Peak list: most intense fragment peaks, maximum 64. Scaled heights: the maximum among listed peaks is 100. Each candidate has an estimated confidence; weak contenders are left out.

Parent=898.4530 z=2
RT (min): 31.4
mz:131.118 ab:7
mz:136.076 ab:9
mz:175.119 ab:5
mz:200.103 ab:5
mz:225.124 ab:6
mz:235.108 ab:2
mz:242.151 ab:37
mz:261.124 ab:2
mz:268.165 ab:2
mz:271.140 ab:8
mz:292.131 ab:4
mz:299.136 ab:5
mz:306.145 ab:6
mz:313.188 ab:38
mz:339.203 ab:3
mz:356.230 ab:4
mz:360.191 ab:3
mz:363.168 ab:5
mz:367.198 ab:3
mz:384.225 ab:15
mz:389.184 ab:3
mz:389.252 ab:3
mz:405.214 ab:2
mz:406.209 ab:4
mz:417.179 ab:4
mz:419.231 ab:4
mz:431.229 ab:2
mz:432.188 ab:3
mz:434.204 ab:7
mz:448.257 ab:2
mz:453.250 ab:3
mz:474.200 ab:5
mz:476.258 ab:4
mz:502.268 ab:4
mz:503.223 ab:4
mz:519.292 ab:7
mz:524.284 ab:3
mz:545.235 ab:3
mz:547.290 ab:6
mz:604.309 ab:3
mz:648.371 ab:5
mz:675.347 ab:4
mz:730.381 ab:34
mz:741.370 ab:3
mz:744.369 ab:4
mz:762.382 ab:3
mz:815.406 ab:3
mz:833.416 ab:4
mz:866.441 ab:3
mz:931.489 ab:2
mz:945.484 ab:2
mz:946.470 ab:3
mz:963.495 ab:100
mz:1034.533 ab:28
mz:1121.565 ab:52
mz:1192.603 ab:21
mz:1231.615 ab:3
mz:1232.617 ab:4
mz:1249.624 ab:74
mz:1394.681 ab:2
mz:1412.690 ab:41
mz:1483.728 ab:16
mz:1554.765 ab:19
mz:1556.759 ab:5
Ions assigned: [(963.495, "y9"), (1249.624, "y13"), (1121.565, "y11"), (1412.690, "y14"), (313.188, "b3"), (242.151, "b2"), (1034.533, "y10"), (1192.603, "y12"), (1554.765, "y16"), (1483.728, "y15"), (384.225, "b4"), (136.076, "immonium Y"), (271.140, "internal-QAA"), (434.204, "internal-QAAY"), (519.292, "a5"), (547.290, "b5"), (306.145, "internal-AAY"), (225.124, "b2-NH3"), (200.103, "internal-QA"), (648.371, "y6"), (175.119, "y1"), (363.168, "internal-AAYG"), (1232.617, "y13-H2O M+1"), (417.179, "internal-PSMT"), (356.230, "a4"), (833.416, "b9"), (292.131, "internal-AYG"), (744.369, "b8-H2O"), (675.347, "b7"), (866.441, "y8"), (367.198, "b4-NH3"), (1231.615, "y13-H2O"), (604.309, "b6"), (815.406, "b9-H2O"), (762.382, "b8"), (389.252, "y3"), (946.470, "y9-NH3"), (235.108, "internal-AY"), (1394.681, "y14-H2O"), (945.484, "y9-H2O")]
Likeliest peptide: LQAAYGASAPSMTSATLR
Certainty: almost certain
Chemical formula: C76H126N22O26S; Calculated mass: 1794.8934 Da; Precursor error: -1.1 ppm; Share of listed intensity explained: 83%; Backbone bonds with an ion: 12 of 17; From protein: Aldo-keto reductase family 7 member A3 (AKR7A3, O95154)

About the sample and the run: This one is from Homo sapiens. Fragmentation technique: HCD.